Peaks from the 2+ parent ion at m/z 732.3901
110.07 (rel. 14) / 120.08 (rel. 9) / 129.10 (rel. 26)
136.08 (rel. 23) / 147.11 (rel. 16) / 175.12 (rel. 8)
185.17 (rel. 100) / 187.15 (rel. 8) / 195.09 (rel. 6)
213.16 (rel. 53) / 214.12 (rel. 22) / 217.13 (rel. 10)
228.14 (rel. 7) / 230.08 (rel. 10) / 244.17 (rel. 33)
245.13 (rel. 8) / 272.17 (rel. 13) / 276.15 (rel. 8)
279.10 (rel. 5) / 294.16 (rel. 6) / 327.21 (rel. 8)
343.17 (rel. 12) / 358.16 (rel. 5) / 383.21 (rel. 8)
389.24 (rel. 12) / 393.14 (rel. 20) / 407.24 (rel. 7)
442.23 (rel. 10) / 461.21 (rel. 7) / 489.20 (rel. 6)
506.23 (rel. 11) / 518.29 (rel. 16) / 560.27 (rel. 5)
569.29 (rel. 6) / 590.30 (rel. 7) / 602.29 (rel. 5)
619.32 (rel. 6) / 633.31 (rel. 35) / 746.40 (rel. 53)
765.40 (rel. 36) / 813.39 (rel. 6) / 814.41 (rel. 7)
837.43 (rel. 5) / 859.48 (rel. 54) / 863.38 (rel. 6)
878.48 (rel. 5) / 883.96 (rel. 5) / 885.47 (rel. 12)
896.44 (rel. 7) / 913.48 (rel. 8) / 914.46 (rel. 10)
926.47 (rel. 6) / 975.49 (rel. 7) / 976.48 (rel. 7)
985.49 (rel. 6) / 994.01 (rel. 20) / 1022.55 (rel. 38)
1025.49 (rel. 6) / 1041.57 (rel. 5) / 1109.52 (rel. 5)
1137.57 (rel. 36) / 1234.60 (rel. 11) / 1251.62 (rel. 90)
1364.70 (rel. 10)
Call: VLNDYLLDELEK (prob. 99%)
PTMs: none
Elemental formula: C66H106N14O23
Share of listed intensity explained: 65%
Bonds covered: 11 of 11
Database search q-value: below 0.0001
Protein: Global transcriptional regulator CodY (codY, A0A8S0XCK3)
Location: 246-257
Species: Acididesulfobacillus acetoxydans
Residues whose order the peaks leave open: none
Explained peaks:
147.11: y1
276.15: y2
389.24: y3
518.29: y4
633.31: y5
746.40: y6
859.48: y7
1022.55: y8
1137.57: y9
569.29: y9^2
1251.62: y10
1364.70: y11
213.16: b2
327.21: b3
442.23: b4
129.10: y1-H2O
1234.60: y10-NH3
185.17: a2
228.14: int(LN)
230.08: int(ND)
279.10: int(DY)
343.17: int(LND)
358.16: int(LDE)
393.14: int(NDY)
506.23: int(LNDY)
136.08: immonium Y

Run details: Source organism: Acididesulfobacillus acetoxydans. Experimental condition: strain: DSM 29876; material: cells; medium: anoxic basal medium with glycerol and yeast extract; time: mid-exponential phase; treatment: nitrate as electron acceptor (20 mM nitrate). Protein cleavage by trypsin. Mass spectrometer Orbitrap Exploris 480, fragmentation HCD.